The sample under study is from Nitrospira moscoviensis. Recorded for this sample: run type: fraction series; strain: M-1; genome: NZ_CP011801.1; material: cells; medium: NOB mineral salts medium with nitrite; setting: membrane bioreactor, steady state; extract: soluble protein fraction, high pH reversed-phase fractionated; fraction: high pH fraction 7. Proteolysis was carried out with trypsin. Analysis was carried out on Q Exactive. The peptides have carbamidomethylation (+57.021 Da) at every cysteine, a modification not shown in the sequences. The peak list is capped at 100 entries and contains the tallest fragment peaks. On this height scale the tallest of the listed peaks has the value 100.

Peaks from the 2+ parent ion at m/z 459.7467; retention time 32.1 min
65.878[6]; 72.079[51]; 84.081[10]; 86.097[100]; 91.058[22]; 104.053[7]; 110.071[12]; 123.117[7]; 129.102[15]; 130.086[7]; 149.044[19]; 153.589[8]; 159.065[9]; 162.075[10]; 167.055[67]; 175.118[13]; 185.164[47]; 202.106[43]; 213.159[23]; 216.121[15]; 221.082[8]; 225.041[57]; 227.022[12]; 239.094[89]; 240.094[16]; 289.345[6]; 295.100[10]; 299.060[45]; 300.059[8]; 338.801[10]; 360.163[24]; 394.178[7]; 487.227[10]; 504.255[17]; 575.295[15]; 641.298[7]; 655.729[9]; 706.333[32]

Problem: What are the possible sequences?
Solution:
#1 IVMAPMTR, near certain

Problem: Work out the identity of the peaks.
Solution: {"72.08": "imm. V", "86.10": "imm. L/I", "104.05": "imm. M", "175.12": "y1", "185.16": "a2", "213.16": "b2", "487.23": "y4-NH3", "504.26": "y4", "575.30": "y5", "706.33": "y6"}